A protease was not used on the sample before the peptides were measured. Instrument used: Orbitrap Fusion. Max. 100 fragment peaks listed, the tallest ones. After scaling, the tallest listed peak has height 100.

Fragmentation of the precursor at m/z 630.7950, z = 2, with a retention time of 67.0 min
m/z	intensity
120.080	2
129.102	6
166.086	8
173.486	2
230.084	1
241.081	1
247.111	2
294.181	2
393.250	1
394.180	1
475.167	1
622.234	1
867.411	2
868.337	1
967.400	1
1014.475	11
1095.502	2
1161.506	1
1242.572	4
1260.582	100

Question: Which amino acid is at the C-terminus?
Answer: It is phenylalanine (F).

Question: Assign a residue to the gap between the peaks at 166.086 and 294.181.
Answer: The peaks are 128.095 apart, matching lysine (K) with residue mass 128.095.

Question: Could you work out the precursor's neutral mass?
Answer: Neutral mass = 2 × (m/z − 1.00728) = 1259.575 Da.

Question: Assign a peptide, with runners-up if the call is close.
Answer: VM[+15.9949]FTEEDVKF
Confidence: 0.99

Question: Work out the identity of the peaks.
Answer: 1260.582 precursor, 1014.475 y8, 166.086 y1, 867.411 y7, 247.111 b2, 294.181 y2, 1095.502 b9, 120.080 imm. F, 868.337 b7, 967.400 b8, 1161.506 y9, 475.167 internal TEED, 393.250 y3, 394.180 b3

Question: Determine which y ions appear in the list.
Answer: y1, y2, y3, y7, y8 and y9.

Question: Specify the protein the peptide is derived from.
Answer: Ribosomal protein S6 kinase alpha-1 (RPS6KA1, Q15418), residues 157 to 166 (not unique: other genes encoding it, 2).